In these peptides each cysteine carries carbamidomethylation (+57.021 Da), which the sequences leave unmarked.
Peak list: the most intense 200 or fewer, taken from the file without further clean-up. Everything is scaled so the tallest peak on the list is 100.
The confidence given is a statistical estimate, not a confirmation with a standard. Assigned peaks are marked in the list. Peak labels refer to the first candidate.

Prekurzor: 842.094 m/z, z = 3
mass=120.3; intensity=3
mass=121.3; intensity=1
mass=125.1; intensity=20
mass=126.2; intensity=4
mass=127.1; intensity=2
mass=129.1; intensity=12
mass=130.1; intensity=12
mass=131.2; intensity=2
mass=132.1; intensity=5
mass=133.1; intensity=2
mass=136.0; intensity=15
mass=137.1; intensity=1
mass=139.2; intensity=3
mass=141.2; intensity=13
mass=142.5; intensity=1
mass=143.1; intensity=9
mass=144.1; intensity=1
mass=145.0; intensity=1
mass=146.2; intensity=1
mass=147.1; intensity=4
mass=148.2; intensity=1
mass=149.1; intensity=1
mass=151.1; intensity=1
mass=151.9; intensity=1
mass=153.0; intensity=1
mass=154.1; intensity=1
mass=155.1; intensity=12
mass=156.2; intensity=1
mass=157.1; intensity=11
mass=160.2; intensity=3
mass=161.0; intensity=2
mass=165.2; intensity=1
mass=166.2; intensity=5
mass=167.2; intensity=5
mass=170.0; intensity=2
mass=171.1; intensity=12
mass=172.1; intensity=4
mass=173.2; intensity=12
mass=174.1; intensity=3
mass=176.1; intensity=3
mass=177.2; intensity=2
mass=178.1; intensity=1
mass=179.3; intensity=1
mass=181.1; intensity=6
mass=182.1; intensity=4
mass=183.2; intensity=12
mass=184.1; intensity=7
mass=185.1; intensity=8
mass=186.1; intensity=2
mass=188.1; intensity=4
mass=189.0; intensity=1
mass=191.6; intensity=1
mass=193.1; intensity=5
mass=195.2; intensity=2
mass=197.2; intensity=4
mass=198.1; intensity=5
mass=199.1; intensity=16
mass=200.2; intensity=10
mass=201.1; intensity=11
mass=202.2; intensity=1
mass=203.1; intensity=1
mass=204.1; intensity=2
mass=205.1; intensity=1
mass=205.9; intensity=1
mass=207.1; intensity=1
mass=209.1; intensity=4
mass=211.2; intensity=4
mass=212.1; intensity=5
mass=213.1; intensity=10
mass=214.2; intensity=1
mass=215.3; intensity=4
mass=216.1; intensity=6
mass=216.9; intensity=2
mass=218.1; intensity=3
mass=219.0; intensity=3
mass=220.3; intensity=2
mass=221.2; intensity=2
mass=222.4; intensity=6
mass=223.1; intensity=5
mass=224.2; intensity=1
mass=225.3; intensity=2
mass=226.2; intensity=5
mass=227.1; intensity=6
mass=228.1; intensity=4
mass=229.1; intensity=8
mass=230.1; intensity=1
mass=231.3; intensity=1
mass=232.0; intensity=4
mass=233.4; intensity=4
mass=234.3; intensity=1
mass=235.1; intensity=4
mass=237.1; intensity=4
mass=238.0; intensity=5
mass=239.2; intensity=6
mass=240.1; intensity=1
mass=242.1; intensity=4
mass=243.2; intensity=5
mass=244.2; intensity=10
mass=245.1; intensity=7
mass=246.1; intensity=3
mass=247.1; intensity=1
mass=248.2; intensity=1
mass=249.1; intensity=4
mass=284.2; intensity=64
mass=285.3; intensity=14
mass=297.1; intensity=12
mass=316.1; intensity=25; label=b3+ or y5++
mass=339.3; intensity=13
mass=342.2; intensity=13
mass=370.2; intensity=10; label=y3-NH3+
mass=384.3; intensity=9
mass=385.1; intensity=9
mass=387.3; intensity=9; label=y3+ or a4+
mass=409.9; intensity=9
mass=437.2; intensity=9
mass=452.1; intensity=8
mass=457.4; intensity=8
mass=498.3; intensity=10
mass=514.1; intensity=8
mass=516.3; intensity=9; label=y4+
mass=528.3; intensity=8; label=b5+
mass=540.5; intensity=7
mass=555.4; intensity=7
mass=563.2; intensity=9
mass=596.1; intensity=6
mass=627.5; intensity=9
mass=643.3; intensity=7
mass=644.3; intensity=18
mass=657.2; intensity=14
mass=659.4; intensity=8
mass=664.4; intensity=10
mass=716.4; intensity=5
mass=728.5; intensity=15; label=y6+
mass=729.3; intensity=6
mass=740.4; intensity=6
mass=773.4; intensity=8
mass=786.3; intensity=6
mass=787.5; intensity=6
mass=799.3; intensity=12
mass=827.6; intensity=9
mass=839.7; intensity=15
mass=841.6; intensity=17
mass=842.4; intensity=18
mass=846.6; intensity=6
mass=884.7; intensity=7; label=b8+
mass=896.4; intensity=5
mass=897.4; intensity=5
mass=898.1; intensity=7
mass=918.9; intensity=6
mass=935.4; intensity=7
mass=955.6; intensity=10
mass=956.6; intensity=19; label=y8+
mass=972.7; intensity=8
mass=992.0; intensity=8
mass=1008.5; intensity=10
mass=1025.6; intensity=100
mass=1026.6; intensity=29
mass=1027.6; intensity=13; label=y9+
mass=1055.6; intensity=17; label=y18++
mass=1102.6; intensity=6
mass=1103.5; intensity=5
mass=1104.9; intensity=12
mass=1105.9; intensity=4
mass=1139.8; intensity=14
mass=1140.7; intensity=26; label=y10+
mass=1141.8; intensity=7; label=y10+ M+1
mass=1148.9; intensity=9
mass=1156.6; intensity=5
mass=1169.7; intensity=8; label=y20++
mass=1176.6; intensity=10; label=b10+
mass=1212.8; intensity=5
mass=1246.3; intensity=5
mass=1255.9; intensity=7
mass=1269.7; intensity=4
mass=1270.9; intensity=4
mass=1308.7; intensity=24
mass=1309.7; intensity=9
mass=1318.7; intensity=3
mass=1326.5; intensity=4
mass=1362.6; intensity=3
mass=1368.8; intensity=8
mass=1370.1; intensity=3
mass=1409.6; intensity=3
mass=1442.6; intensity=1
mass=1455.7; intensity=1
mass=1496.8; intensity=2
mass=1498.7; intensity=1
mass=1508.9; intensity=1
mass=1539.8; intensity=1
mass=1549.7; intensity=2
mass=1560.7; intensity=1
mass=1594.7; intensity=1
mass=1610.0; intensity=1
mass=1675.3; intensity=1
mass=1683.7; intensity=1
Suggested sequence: DAEVLAERYEHALADLPDELVR (0.99)
Explained intensity: 13%; Bonds covered: 10 of 21; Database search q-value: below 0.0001; Protein's organism: Mycolicibacterium smegmatis; Residues whose order the peaks leave open: D1-A2, E3-V4, A6-R8, Y9-E10, H11-A12, D15-L16, P17-D18, E19-R22

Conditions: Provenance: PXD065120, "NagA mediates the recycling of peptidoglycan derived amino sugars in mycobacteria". The sample was sourced from Mycolicibacterium smegmatis. The sample: material: whole cells; medium: Middlebrook 7H9; time: mid-exponential phase (OD600 0.8); genotype: wild type. Enzyme: trypsin. Instrument for these spectra: Orbitrap Fusion. Expect fragment mass errors of up to 0.5 m/z.